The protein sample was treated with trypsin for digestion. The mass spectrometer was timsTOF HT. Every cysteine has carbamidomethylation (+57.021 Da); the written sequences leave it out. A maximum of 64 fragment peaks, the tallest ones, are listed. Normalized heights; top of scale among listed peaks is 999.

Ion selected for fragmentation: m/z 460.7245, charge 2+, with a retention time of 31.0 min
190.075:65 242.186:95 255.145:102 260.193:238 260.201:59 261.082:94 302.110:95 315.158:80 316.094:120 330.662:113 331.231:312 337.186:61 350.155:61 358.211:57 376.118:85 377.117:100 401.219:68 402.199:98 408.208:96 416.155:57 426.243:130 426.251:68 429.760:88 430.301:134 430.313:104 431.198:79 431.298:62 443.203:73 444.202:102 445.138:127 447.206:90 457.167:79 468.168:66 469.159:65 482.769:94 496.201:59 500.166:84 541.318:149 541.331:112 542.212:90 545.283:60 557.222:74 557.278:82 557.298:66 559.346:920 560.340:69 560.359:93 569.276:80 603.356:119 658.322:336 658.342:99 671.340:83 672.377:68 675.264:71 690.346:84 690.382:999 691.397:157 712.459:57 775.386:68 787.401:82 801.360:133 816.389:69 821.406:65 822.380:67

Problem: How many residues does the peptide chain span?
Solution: 8 residues.

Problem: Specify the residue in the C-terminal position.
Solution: The residue is lysine (K).

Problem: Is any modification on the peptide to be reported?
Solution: None to report.

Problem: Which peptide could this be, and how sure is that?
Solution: DDMEVALK (99%)

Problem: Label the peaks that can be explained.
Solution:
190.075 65 unknown
242.186 95 y2-H2O+
255.145 102 unknown
260.193 238 y2+
260.201 59 unknown
261.082 94 unknown
302.110 95 unknown
315.158 80 unknown
316.094 120 unknown
330.662 113 unknown
331.231 312 y3+
337.186 61 y6-NH3++
350.155 61 unknown
358.211 57 unknown
376.118 85 int(DME)
377.117 100 unknown
401.219 68 unknown
402.199 98 unknown
408.208 96 unknown
416.155 57 unknown
426.243 130 unknown
426.251 68 unknown
429.760 88 unknown
430.301 134 y4+
430.313 104 unknown
431.198 79 unknown
431.298 62 unknown
443.203 73 unknown
444.202 102 unknown
445.138 127 unknown
447.206 90 unknown
457.167 79 unknown
468.168 66 unknown
469.159 65 unknown
482.769 94 unknown
496.201 59 unknown
500.166 84 unknown
541.318 149 unknown
541.331 112 y5-H2O+
542.212 90 unknown
545.283 60 unknown
557.222 74 unknown
557.278 82 unknown
557.298 66 unknown
559.346 920 y5+
560.340 69 unknown
560.359 93 unknown
569.276 80 unknown
603.356 119 unknown
658.322 336 unknown
658.342 99 unknown
671.340 83 unknown
672.377 68 y6-H2O+
675.264 71 unknown
690.346 84 unknown
690.382 999 y6+
691.397 157 unknown
712.459 57 unknown
775.386 68 unknown
787.401 82 y7-H2O+
801.360 133 unknown
816.389 69 unknown
821.406 65 unknown
822.380 67 unknown

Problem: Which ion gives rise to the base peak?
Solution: m/z: 690.382 | Ion: y6+ | Description: the last 6 residues (MEVALK), charge 1+